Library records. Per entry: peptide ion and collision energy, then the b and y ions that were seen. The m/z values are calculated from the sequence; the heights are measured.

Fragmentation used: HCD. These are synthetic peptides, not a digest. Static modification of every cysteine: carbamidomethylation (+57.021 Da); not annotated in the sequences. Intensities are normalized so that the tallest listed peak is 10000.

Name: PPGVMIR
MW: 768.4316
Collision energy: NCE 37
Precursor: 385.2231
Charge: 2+
#mz;abundance;Ion
175.1190;6362;y1
195.1128;177;b2
288.2030;1005;y2
336.6967;1406;y6 2+
351.2027;199;b4
419.2435;1687;y3
518.3119;1880;y4
575.3334;10000;y5
672.3862;9136;y6

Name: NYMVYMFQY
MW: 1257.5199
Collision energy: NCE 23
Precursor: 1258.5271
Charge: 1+
#mz;abundance;Ion
278.1135;1155;b2
310.1397;1747;y2
409.1540;3967;b3
457.2082;2040;y3
508.2224;7500;b4
588.2487;1967;y4
671.2858;9624;b5
751.3120;7134;y5
802.3262;10000;b6
850.3804;2092;y6
949.3947;9653;b7
981.4209;1186;y7
1077.4532;6211;b8
1144.4843;359;y8

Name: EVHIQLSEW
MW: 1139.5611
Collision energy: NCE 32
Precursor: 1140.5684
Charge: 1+
#mz;abundance;Ion
366.1772;10000;b3
479.2613;3708;b4
607.3198;5015;b5
720.4039;2441;b6
807.4359;710;b7
912.4574;951;y7
936.4785;867;b8

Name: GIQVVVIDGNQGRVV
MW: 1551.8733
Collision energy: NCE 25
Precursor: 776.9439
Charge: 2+
#mz;abundance;Ion
118.0863;26;y1
171.1128;1202;b2
217.1547;523;y2
299.1714;10000;b3
373.2558;464;y3
398.2398;9395;b4
430.2773;1378;y4
497.3082;7705;b5
528.7935;78;y10 2+
558.3358;659;y5
596.3766;5142;b6
627.8619;74;y12 2+
668.8702;886;b13 2+
672.3787;704;y6
691.8912;701;y13 2+
709.4607;1752;b7
718.4044;322;b14 2+
729.4002;4224;y7
824.4876;386;b8
844.4272;5835;y8
881.5091;188;b9
957.5112;7500;y9
995.5520;89;b10
1056.5796;9912;y10
1123.6106;332;b11
1155.6481;5244;y11
1180.6321;107;b12
1254.7164;1943;y12
1336.7332;316;b13
1382.7750;147;y13

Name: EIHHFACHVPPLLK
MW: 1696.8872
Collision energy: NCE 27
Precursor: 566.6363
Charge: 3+
#mz;abundance;Ion
147.1128;1948;y1
243.1339;193;b2
260.1969;663;y2
284.1969;567;y5 2+
380.1928;1462;b3
402.2605;955;y7 2+
448.1976;238;b7 2+
470.3337;632;y4
482.2758;520;y8 2+
516.7271;4421;b8 2+
517.7944;250;y9 2+
567.3865;10000;y5
591.3286;1296;y10 2+
614.7877;661;b10 2+
659.8581;3113;y11 2+
664.3202;278;b5
666.4549;1559;y6
719.8561;2004;b12 2+
728.3875;1659;y12 2+
735.3573;518;b6
776.3981;938;b13 2+
803.5138;576;y7
895.3879;1058;b7
1032.4469;846;b8
1131.5153;1271;b9

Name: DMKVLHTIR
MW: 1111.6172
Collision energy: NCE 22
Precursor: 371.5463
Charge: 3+
#mz;abundance;Ion
175.1190;1156;y1
247.0747;681;b2
263.6584;2063;y4 2+
288.2030;1104;y2
320.2005;799;y5 2+
362.6942;1583;b6 2+
369.7347;2668;y6 2+
389.2507;5000;y3
433.7822;10000;y7 2+
474.2381;1000;b4
499.3024;1677;y8 2+
526.3096;1522;y4
587.3221;775;b5
639.3937;1178;y5
738.4621;512;y6

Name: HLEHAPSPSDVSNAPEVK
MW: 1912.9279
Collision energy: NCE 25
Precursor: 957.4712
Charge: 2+
#mz;abundance;Ion
246.1812;1477;y2
251.1503;2695;b2
380.1928;1528;b3
472.2766;4077;y4
517.2518;2881;b4
543.3137;974;y5
588.2889;8994;b5
721.8366;990;b14 2+
767.8784;991;y15 2+
832.3997;3228;y16 2+
843.4570;2200;y8
884.4185;2959;b17 2+
888.9418;1577;y17 2+
1071.4854;1543;b10
1142.5688;833;y11
1170.5538;820;b11
1257.5858;1001;b12
1326.6536;10000;y13
1397.6907;2573;y14
1442.6659;2181;b14
1534.7496;1261;y15
1663.7922;1114;y16

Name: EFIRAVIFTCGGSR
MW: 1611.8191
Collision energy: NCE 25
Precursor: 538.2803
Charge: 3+
#mz;abundance;Ion
175.1190;443;y1
262.1510;127;y2
268.6159;2030;y5 2+
277.1183;390;b2
309.1739;274;b5 2+
319.1398;2896;y6 2+
319.1725;837;y3
358.7081;1360;b6 2+
376.1939;6338;y4
392.6740;1978;y7 2+
415.2502;531;b7 2+
449.2160;390;y8 2+
488.7844;479;b8 2+
536.2245;9741;y5
539.3082;798;b9 2+
546.3035;189;b4
612.3193;403;y11 2+
617.3406;534;b5
637.2722;10000;y6
668.8613;2301;y12 2+
716.4090;4294;b6
719.8610;108;b13 2+
742.3956;256;y13 2+
784.3406;6284;y7
829.4930;6636;b7
897.4247;1727;y8
976.5615;2566;b8
1077.6091;710;b9

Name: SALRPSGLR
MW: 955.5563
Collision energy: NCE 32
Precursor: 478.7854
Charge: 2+
#mz;abundance;Ion
159.0764;1860;b2
175.1190;4929;y1
265.1583;527;y5 2+
272.1605;677;b3
288.2030;108;y2
335.1876;186;b7 2+
343.2088;332;y6 2+
345.2245;231;y3
391.7296;372;b8 2+
399.7509;474;y7 2+
428.2616;2395;b4
432.2565;399;y4
435.2694;227;y8 2+
525.3143;52;b5
529.3093;10000;y5
612.3464;191;b6
669.3679;2617;b7
685.4104;78;y6
782.4519;3215;b8